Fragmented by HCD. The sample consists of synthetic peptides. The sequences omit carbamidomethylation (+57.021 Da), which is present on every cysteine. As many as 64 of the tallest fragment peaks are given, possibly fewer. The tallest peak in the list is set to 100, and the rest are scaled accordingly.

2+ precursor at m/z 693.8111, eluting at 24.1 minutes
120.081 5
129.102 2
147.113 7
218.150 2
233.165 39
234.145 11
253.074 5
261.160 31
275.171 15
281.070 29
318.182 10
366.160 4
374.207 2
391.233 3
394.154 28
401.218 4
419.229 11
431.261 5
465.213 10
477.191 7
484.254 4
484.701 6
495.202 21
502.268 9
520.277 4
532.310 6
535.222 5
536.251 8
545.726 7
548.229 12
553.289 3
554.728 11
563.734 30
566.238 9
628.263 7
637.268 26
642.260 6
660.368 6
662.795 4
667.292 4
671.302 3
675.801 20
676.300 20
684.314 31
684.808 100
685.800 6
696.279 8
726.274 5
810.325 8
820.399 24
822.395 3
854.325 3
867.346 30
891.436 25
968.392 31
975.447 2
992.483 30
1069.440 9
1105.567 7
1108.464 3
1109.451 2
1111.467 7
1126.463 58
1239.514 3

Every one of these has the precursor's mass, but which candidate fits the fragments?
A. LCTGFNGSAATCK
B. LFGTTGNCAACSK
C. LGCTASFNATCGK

Final answer: B, LFGTTGNCAACSK. The counts of b and y ions that match are 2 for A, 18 for B and 4 for C.

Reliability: confident
Peak assignments: 120.081 imm. F, 129.102 y1-18, 147.113 y1, 233.165 a2, 234.145 y2, 261.160 b2, 318.182 b3, 391.233 a4, 401.218 b4-18, 419.229 b4, 465.213 y4, 484.701 y9^2+, 502.268 b5-18, 520.277 b5, 535.222 y10^2+, 536.251 y5, 554.728 y11-18^2+, 563.734 y11^2+, 628.263 y12-18^2+, 637.268 y12^2+, 684.808 p-18^2+, 696.279 y6, 810.325 y7, 867.346 y8, 968.392 y9, 1069.440 y10, 1126.463 y11